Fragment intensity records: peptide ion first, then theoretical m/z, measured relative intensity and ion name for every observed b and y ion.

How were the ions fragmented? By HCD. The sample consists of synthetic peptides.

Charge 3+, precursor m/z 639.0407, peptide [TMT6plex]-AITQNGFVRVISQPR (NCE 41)
175.119 ... 100 (y1)
272.172 ... 77 (y2)
301.207 ... 100 (b1)
400.230 ... 16 (y3)
414.291 ... 81 (b2)
487.262 ... 58 (y4)
515.339 ... 74 (b3)
579.841 ... 16 (y10²⁺)
600.346 ... 71 (y5)
608.854 ... 23 (b9²⁺)
636.862 ... 6 (y11²⁺)
643.398 ... 48 (b4)
658.388 ... 16 (b10²⁺)
699.415 ... 65 (y6)
700.891 ... 6 (y12²⁺)
714.930 ... 10 (b11²⁺)
751.415 ... 23 (y13²⁺)
757.441 ... 23 (b5)
758.446 ... 26 (b12²⁺)
807.957 ... 10 (y14²⁺)
814.462 ... 71 (b6)
822.475 ... 19 (b13²⁺)
871.002 ... 16 (b14²⁺)
961.530 ... 16 (b7)

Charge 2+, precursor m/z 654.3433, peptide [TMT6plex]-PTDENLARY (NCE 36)
182.081 ... 5 (y1)
338.182 ... 6 (y2)
409.219 ... 8 (y3)
428.271 ... 10 (b2)
522.303 ... 6 (y4)
543.298 ... 78 (b3)
563.806 ... 28 (b8²⁺)
636.346 ... 30 (y5)
672.340 ... 38 (b4)
765.389 ... 86 (y6)
786.383 ... 100 (b5)
880.416 ... 12 (y7)
899.467 ... 34 (b6)
970.504 ... 30 (b7)
981.464 ... 12 (y8)

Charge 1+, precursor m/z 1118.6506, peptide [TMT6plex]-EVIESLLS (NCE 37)
359.213 ... 100 (b1)
458.281 ... 95 (b2)
571.365 ... 48 (b3)
700.408 ... 60 (b4)
787.440 ... 64 (b5)
900.524 ... 16 (b6)
1013.608 ... 6 (b7)

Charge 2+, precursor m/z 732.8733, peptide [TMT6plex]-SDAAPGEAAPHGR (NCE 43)
175.119 ... 21 (y1)
232.140 ... 11 (y2)
317.202 ... 13 (b1)
369.199 ... 4 (y3)
432.229 ... 100 (b2)
466.252 ... 29 (y4)
503.266 ... 51 (b3)
537.289 ... 8 (y5)
574.303 ... 66 (b4)
608.326 ... 27 (y6)
617.307 ... 1 (b11²⁺)
671.356 ... 2 (b5)
728.378 ... 7 (b6)
737.369 ... 2 (y7)
794.390 ... 5 (y8)
857.420 ... 22 (b7)
891.443 ... 25 (y9)
928.457 ... 16 (b8)
962.480 ... 9 (y10)
999.494 ... 13 (b9)
1033.517 ... 30 (y11)
1148.544 ... 4 (y12)

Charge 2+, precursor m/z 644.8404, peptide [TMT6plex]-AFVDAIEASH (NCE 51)
156.077 ... 100 (y1)
243.109 ... 16 (y2)
301.207 ... 46 (b1)
314.146 ... 2 (y3)
448.276 ... 30 (b2)
547.344 ... 10 (b3)
662.371 ... 64 (b4)
733.408 ... 14 (b5)
846.492 ... 2 (b6)

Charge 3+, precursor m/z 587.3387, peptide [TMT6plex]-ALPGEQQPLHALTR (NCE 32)
175.119 ... 8 (y1)
276.167 ... 4 (y2)
299.177 ... 23 (y5²⁺)
301.207 ... 12 (b1)
355.719 ... 3 (y6²⁺)
389.251 ... 8 (y3)
404.245 ... 29 (y7²⁺)
414.291 ... 77 (b2)
460.288 ... 26 (y4)
511.344 ... 1 (b3)
568.366 ... 36 (b4)
597.347 ... 36 (y5)
650.864 ... 3 (b10²⁺)
673.862 ... 5 (y12²⁺)
686.383 ... 2 (b11²⁺)
697.408 ... 57 (b5)
710.431 ... 13 (y6)
730.404 ... 1 (y13²⁺)
742.925 ... 1 (b12²⁺)
807.484 ... 100 (y7)
825.467 ... 29 (b6)
935.542 ... 10 (y8)
953.525 ... 18 (b7)
1063.601 ... 2 (y9)
1163.662 ... 3 (b9)

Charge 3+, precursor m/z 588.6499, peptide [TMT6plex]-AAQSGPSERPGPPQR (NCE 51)
175.119 ... 99 (y1)
249.145 ... 4 (y4²⁺)
301.207 ... 78 (b1)
303.178 ... 5 (y2)
326.182 ... 2 (y6²⁺)
372.244 ... 100 (b2)
400.230 ... 20 (y3)
404.233 ... 4 (y7²⁺)
468.754 ... 1 (y8²⁺)
497.283 ... 28 (y4)
500.303 ... 73 (b3)
554.305 ... 29 (y5)
557.296 ... 14 (b9²⁺)
560.797 ... 3 (y10²⁺)
587.335 ... 38 (b4)
589.307 ... 4 (y11²⁺)
605.823 ... 4 (b10²⁺)
632.823 ... 1 (y12²⁺)
634.333 ... 60 (b11²⁺)
644.357 ... 56 (b5)
651.357 ... 94 (y6)
731.386 ... 4 (b13²⁺)
741.409 ... 2 (b6)
828.441 ... 8 (b7)
957.484 ... 8 (b8)

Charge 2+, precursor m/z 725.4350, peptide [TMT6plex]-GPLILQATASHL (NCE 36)
269.161 ... 92 (y2)
287.192 ... 14 (b1)
356.193 ... 34 (y3)
384.244 ... 2 (b2)
427.230 ... 11 (y4)
497.328 ... 33 (b3)
528.278 ... 9 (y5)
599.315 ... 7 (y6)
610.413 ... 100 (b4)
659.888 ... 7 (b11²⁺)
723.497 ... 56 (b5)
727.373 ... 3 (y7)
840.457 ... 3 (y8)
851.555 ... 41 (b6)
922.592 ... 26 (b7)
953.541 ... 1 (y9)
1023.640 ... 24 (b8)
1094.677 ... 20 (b9)
1163.678 ... 16 (y11)
1181.709 ... 26 (b10)

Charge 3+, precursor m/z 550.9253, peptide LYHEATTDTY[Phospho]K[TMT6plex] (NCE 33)
310.156 ... 3 (y2²⁺)
360.680 ... 69 (y3²⁺)
376.276 ... 100 (y1)
414.214 ... 20 (b3)
418.194 ... 13 (y4²⁺)
468.717 ... 3 (y5²⁺)
543.256 ... 16 (b4)
614.293 ... 18 (b5)
619.305 ... 79 (y2)
715.341 ... 16 (b6)
720.353 ... 24 (y3)
816.389 ... 5 (b7)
835.380 ... 8 (y4)
931.416 ... 14 (b8)

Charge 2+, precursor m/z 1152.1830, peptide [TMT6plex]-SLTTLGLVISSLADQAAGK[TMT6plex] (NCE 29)
376.276 ... 67 (y1)
430.286 ... 30 (b2)
433.297 ... 53 (y2)
504.334 ... 45 (y3)
531.334 ... 20 (b3)
575.371 ... 24 (y4)
632.382 ... 39 (b4)
703.430 ... 78 (y5)
745.466 ... 56 (b5)
802.487 ... 58 (b6)
818.457 ... 17 (y6)
889.494 ... 23 (y7)
915.571 ... 78 (b7)
1014.640 ... 100 (b8)
1089.610 ... 39 (y9)
1127.724 ... 51 (b9)
1176.642 ... 88 (y10)
1214.756 ... 23 (b10)
1289.726 ... 83 (y11)
1388.795 ... 55 (y12)
1558.900 ... 61 (y14)
1600.936 ... 26 (b14)
1728.995 ... 27 (b15)

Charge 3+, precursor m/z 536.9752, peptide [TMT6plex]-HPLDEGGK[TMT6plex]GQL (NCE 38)
132.102 ... 2 (y1)
184.118 ... 3 (b1²⁺)
232.645 ... 5 (b2²⁺)
260.160 ... 1 (y2)
289.187 ... 6 (b3²⁺)
346.700 ... 46 (b4²⁺)
366.234 ... 4 (y5²⁺)
367.229 ... 100 (b1)
411.221 ... 11 (b5²⁺)
439.732 ... 6 (b6²⁺)
464.282 ... 5 (b2)
468.243 ... 2 (b7²⁺)
577.366 ... 7 (b3)
646.872 ... 4 (b8²⁺)
674.440 ... 2 (y4)
675.383 ... 7 (b9²⁺)
692.393 ... 10 (b4)
731.461 ... 5 (y5)
739.412 ... 1 (b10²⁺)
788.483 ... 9 (y6)
821.435 ... 2 (b5)
917.525 ... 3 (y7)
1032.552 ... 5 (y8)